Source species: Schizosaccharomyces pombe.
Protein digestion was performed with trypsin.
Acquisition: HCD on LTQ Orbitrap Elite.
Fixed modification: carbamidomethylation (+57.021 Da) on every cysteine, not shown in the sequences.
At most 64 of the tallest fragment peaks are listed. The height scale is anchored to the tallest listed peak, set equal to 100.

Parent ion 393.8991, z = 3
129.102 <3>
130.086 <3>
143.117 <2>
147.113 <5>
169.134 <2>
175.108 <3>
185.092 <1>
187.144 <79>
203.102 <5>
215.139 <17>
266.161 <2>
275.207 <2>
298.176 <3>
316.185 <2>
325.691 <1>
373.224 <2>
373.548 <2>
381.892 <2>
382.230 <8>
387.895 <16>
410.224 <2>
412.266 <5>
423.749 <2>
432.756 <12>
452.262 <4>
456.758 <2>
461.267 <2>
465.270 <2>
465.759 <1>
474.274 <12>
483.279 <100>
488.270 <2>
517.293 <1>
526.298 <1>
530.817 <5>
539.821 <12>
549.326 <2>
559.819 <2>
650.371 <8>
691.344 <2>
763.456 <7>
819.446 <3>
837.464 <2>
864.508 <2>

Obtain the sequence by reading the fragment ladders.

The precursor ion (m/z 393.8991, charge 3+) has a neutral mass of 1178.675 Da.

Reading the y ions from the C-terminus, with water plus a proton (19.018) as the start:
y1 147.113: +128.095 = K
y2 275.207: +128.094 = K
y3 412.266: +137.059 = H
y4 549.326: +137.060 = H
y5 650.371: +101.045 = T
y6 763.456: +113.085 = L/I
y7 864.508: +101.052 = T
From the end of the y ladder to the whole peptide (MH+): 315.17 = an unassigned stretch

b series from the N-terminal end, starting value H+ (1.007):
b2 215.139: +214.132 = maybe L/I + T; order not shown
b3 316.185: +101.046 = T

Partial sequence: (214.132 Da)TTLTHHKK. L = Leu or Ile.

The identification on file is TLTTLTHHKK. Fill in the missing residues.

TL weighs 214.132, for the gap of 214.132.
Peptide mass: 1178.677 Da (calculated).

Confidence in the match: very high, 99%
Interpreted peaks: {"129.102": "y1-H2O", "130.086": "y1-NH3", "147.113": "y1", "175.108": "TT-CO internal", "185.092": "TT-H2O internal", "187.144": "a2", "203.102": "TT internal", "215.139": "b2", "266.161": "HK internal", "275.207": "y2", "298.176": "b3-H2O", "316.185": "b3", "325.691": "y5 2+", "373.224": "y6-H2O 2+", "382.230": "y6 2+", "387.895": "precursor-H2O 3+", "412.266": "y3", "423.749": "y7-H2O 2+", "432.756": "y7 2+", "474.274": "y8-H2O 2+", "483.279": "y8 2+", "517.293": "b9 2+", "530.817": "y9-H2O 2+", "539.821": "y9 2+", "549.326": "y4", "650.371": "y5", "763.456": "y6", "864.508": "y7"}